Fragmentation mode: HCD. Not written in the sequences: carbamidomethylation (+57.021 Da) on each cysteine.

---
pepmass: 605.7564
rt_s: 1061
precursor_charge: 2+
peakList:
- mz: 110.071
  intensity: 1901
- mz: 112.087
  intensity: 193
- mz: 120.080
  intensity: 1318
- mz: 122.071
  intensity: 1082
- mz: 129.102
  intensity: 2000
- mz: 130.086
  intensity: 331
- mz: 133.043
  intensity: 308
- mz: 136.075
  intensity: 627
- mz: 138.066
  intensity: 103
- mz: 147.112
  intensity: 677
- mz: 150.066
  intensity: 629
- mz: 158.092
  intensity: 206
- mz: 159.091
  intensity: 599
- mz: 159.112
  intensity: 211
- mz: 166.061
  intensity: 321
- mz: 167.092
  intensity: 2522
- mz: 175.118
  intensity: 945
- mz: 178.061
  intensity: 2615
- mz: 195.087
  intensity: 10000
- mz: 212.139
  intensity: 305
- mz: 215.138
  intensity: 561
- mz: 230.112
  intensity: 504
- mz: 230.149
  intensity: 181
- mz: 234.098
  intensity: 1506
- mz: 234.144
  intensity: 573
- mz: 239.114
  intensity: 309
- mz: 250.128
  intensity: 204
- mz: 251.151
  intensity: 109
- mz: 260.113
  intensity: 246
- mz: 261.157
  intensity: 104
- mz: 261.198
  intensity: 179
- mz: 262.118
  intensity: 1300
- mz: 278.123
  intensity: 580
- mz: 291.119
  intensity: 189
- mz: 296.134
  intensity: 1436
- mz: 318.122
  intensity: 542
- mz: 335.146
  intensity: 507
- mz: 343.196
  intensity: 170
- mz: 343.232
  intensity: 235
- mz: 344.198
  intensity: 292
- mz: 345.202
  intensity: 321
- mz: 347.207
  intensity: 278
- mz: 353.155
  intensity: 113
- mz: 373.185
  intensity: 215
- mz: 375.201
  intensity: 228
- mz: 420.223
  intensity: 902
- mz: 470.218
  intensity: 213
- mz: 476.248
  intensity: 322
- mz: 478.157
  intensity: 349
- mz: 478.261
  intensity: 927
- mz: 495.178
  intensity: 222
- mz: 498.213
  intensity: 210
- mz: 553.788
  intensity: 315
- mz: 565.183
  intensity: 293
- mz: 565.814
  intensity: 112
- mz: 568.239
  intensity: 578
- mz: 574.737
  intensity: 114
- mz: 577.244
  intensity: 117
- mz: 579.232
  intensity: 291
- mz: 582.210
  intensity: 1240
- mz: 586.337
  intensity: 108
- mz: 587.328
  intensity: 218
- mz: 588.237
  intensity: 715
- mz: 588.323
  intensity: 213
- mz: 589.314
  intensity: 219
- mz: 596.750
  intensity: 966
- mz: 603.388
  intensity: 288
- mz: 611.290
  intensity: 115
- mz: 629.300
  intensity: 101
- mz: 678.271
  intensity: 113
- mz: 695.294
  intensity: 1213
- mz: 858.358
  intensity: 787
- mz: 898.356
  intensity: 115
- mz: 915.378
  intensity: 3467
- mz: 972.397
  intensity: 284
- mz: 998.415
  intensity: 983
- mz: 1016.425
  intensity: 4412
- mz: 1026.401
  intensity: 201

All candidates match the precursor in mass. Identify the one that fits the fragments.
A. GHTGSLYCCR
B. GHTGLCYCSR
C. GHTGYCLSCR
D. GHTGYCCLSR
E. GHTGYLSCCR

GHTGYLSCCR, labeled E.

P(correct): 99%
Explained peaks:
ion	m/z
b(2)	195.087
y(8)	1016.425
y(7)	915.378
a(2)	167.092
imm H	110.071
b(3)	296.134
y(4)	582.210
y(5)	695.294
y(8)-H2O	998.415
precursor-H2O++	596.750
y(1)	175.118
y(6)	858.358
imm Y	136.075
b(3)-H2O	278.123
y(9)-H2O++	568.239
y(2)-NH3	318.122
y(2)	335.146
y(3)-NH3	478.157
int(HT)	239.114
imm C(cam)	133.043
y(4)-NH3	565.183
y(3)	495.178
y(1)-NH3	158.092
imm R-NH3	112.087
y(9)++	577.244
b(6)-H2O	611.290
y(7)-NH3	898.356
y(5)-NH3	678.271
b(4)	353.155
b(6)	629.300